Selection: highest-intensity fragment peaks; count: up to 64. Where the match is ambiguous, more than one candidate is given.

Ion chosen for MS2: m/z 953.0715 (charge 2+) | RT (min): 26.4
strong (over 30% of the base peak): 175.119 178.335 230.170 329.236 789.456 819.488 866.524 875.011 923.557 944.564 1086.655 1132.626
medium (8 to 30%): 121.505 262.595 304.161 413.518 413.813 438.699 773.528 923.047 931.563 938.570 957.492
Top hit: [TMT6plex]-VSK[TMT6plex]PTDSK[TMT6plex]AER 99%
Modifications: a TMT 6/10/11-plex tag on the N-terminus, a TMT 6/10/11-plex tag on K3 and a TMT 6/10/11-plex tag on K8
Calculated mass: 1904.1300 Da
Precursor error: -0.8 ppm
Intensity explained: 48%
Cleavages seen: 5 of 10
Protein match: Aspartate--tRNA ligase, mitochondrial (DARS2, Q6PI48)
Neutral mass: 1904.128 Da
Stretches of unproven order: S2-K3, P4-D6, S7-A9
Fragment ions: 944.564 = prec-NH3^2+; 230.170 = cleaved tag; 819.488 = y5; 1086.655 = b6; 175.119 = y1; 329.236 = b1; 773.528 = b3; 304.161 = y2

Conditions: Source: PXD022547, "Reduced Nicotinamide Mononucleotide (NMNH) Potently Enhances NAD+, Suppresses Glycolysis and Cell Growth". The sample was sourced from Homo sapiens. The sample: material: cultured cells. Cleaved with trypsin. Mass spectrometer: Orbitrap Fusion Lumos. Fragmentation method: HCD.